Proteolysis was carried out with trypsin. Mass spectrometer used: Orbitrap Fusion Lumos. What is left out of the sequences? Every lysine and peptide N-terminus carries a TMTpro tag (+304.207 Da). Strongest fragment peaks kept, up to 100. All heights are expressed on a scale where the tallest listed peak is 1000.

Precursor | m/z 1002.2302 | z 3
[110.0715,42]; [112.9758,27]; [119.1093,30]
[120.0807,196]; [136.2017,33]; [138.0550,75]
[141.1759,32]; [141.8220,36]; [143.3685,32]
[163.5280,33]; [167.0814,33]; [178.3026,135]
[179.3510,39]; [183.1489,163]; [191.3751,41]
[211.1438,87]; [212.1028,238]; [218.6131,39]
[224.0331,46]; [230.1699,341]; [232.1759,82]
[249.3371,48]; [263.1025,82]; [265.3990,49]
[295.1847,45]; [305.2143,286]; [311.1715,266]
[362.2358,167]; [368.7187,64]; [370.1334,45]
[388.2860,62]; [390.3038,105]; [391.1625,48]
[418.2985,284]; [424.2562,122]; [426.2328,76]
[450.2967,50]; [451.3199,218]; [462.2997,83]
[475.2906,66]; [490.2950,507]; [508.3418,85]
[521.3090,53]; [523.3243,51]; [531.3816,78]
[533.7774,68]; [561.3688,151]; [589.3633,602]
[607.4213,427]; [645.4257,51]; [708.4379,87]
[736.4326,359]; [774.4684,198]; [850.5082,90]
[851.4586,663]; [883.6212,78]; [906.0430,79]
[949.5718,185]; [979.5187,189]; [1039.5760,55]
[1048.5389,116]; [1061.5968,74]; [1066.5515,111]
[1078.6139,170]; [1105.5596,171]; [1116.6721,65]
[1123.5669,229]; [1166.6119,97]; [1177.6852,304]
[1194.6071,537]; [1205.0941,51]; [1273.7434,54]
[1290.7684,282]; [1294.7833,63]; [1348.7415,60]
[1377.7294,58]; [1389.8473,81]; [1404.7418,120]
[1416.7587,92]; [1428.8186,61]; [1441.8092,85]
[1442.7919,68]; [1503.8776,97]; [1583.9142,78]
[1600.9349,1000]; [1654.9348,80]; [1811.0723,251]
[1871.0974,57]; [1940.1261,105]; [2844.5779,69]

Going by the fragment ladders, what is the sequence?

Precursor at m/z 1002.2302 and 3+, hence neutral mass 3003.669 Da.

y ions in order from the C-terminus, measured from water plus a proton (19.018):
y1 451.3199: +432.3021 = K(+304.21)
y2 607.4213: +156.1014 = R
y4 850.5082: +243.0869 = a gap that fits D + Q, or E + N, or G + W (order open)
y5 949.5718: +99.0636 = V
y6 1078.6139: +129.0421 = E
y7 1177.6852: +99.0713 = V
y8 1290.7684: +113.0832 = L/I
y9 1389.8473: +99.0789 = V
y10 1503.8776: +114.0303 = N
y11 1600.9349: +97.0573 = P
y13 1811.0723: +210.1374 = a gap that fits L/I + P (order open)
Spacing between the final y ion and MH+: 1193.60 = a gap (residues unknown)

With a proton (1.007) as the starting point, the b ladder from the N-terminus reads:
b1 362.2358: +361.2285 = G with the terminal +304.21
b2 490.2950: +128.0592 = Q
b3 589.3633: +99.0683 = V
b4 736.4326: +147.0693 = F
b5 851.4586: +115.0260 = D
b6 979.5187: +128.0601 = Q
b7 1066.5515: +87.0328 = S
b8 1123.5669: +57.0154 = G
b9 1194.6071: +71.0402 = A
b11 1404.7418: +210.1347 = a gap that fits L/I + P (order open)

Combined: GQVFDQSGA[210.1347]PNVLVEV[243.0869]RK. These steps give only the mass of each gap. L = Leu or Ile.

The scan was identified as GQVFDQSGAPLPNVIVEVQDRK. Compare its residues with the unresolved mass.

PL accounts for the 210.1347 gap (calc. 210.137).
QD accounts for the 243.0869 gap (calc. 243.086).
The peptide's calculated mass is 3003.664 Da.

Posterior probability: 99%
Labelled peaks: y1 = 451.32, y2 = 607.42, y4 = 850.51, y5 = 949.57, y5++ = 475.29, y6 = 1078.61, y7 = 1177.69, y8 = 1290.77, y9 = 1389.85, y10 = 1503.88, y11 = 1600.93, y13 = 1811.07, y13++ = 906.04, b1 = 362.24, b2 = 490.30, b3 = 589.36, b4 = 736.43, b5 = 851.46, b6 = 979.52, b7 = 1066.55, b8 = 1123.57, b9 = 1194.61, b11 = 1404.74, y6-NH3 = 1061.60, y8-NH3 = 1273.74, y11-NH3 = 1583.91, b7-H2O = 1048.54, b8-H2O = 1105.56, a2 = 462.30, a3 = 561.37, a4 = 708.44, a9 = 1166.61, PL-CO internal = 183.15, PL internal = 211.14, PN internal = 212.10, FD internal = 263.10, PNV internal = 311.17, FDQ internal = 391.16, LPNV internal = 424.26, PLPNV internal = 521.31, PNVIV internal = 523.32, immonium F = 120.08, whole tag = 305.21